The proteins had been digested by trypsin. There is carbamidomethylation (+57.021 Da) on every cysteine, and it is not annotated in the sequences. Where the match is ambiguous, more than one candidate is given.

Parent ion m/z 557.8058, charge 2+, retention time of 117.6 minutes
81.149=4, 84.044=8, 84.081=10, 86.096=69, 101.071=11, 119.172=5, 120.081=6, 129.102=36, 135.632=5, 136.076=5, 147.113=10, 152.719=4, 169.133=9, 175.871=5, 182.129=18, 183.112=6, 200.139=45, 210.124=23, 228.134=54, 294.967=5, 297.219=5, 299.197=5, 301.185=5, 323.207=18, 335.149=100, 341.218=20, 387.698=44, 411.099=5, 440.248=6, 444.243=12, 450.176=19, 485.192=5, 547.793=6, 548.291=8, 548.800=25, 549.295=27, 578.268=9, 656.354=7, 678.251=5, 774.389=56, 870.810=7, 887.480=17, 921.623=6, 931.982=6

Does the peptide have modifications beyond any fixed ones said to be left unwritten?
Yes: deamidation on N7.

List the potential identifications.
QVLPVKN[Deamidated]CR
Probability correct: 0.99
Other candidates: none in contention

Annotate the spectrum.
* 335.149 = y2
* 450.176 = y3
* 578.268 = y4
* 774.389 = y6
* 387.698 = y6^2
* 887.480 = y7
* 444.243 = y7^2
* 228.134 = b2
* 341.218 = b3
* 210.124 = b2-H2O
* 323.207 = b3-H2O
* 101.071 = a1
* 200.139 = a2
* 548.800 = prec-H2O^2
* 549.295 = prec-NH3^2
* 440.248 = int PVKN[Deamidated]
* 84.044 = imm Q-NH3
* 84.081 = imm K-NH3
* 86.096 = imm L/I